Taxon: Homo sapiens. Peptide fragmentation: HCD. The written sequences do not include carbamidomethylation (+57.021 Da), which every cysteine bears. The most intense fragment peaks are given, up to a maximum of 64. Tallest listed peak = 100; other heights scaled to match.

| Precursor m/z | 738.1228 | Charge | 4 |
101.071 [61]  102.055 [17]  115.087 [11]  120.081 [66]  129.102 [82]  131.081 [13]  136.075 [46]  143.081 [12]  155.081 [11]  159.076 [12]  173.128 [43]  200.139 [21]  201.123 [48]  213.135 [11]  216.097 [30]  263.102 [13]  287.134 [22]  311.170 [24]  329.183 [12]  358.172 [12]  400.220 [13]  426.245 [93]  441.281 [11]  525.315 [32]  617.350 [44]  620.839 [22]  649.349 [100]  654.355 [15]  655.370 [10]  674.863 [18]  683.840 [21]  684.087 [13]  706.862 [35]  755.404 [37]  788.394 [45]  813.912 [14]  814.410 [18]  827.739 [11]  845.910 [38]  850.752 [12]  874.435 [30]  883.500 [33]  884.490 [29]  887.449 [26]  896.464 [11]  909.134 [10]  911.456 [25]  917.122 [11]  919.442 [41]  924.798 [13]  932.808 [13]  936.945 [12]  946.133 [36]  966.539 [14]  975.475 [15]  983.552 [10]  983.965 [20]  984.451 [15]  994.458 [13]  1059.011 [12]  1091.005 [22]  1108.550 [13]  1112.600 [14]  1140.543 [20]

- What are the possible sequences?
  ISQAAAKVDVEFDYDGPLM[Oxidation]KTEVPGPR, almost certain

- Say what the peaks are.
  imm. Q 101.071
imm. E 102.055
AA-CO internal 115.087
imm. F 120.081
imm. Y 136.075
AA internal 143.081
GP internal 155.081
a2 173.128
AK internal 200.139
b2 201.123
SQ internal 216.097
FD internal 263.102
SQA internal 287.134
b3-H2O 311.170
b3 329.183
SQAA internal 358.172
b4 400.220
y4 426.245
y5 525.315
y12-CH4SO 2+ 617.350
y11 2+ 620.839
y12 2+ 649.349
y6 654.355
y13-CH4SO 2+ 674.863
y13 2+ 706.862
y7 755.404
y14 2+ 788.394
y15-CH4SO 2+ 813.912
y15-CH4SO 2+ iso1 814.410
y15 2+ 845.910
y23 3+ 850.752
b24 3+ 874.435
y8 883.500
b9 884.490
y16-CH4SO 2+ 887.449
y25 3+ 917.122
y16 2+ 919.442
y26 3+ 946.133
y9-CH4SO 966.539
b10 983.552
y17 2+ 983.965
y19-CH4SO 2+ 1059.011
y19 2+ 1091.005
y20-CH4SO 2+ 1108.550
b11 1112.600
y20 2+ 1140.543

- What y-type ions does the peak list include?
  y4, y5, y6, y7, y8, y11, y12, y13, y14, y15, y16, y17, y19, y20, y23, y25 and y26.

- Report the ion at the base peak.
  m/z 649.349 = y12 2+; the last 12 residues (GPLMKTEVPGPR), charge 2+.

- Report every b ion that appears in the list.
  b2, b3, b4, b9, b10, b11 and b24.